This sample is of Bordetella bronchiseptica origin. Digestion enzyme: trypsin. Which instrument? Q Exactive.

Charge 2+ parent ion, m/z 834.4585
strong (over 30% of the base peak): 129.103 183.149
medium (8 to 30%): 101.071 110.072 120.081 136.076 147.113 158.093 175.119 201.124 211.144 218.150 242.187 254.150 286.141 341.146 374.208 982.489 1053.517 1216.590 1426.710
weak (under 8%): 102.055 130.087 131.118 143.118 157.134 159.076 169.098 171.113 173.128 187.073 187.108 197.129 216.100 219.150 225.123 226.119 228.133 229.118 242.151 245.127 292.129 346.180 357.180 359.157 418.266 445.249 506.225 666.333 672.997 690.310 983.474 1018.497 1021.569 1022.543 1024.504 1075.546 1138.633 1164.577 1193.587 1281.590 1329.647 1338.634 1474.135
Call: IKPIYAGTYQDSIAK
Est. probability: 90%
Mods: none | Formula: C77H122N18O23 | Calculated mass: 1666.8930 Da | Precursor mass error: +5.6 ppm | Share of listed intensity explained: 42% | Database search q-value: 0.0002 | Source protein: ABC transporter, solute-binding protein (L490_4764, A0ABR4RG92) | Protein positions: 62-76 | Protein's organism: Bordetella bronchiseptica | Measured neutral mass: 1666.902 Da
Ions assigned: 101.071 (imm(Q)), 129.103 (y1-18), 130.087 (y1-17), 136.076 (imm(Y)), 147.113 (y1), 201.124 (y2-17), 218.150 (y2), 242.187 (b2), 292.129 (YAG internal), 374.208 (PIY internal), 418.266 (y4), 982.489 (y9), 1053.517 (y10), 1216.590 (y11), 1329.647 (y12), 1426.710 (y13)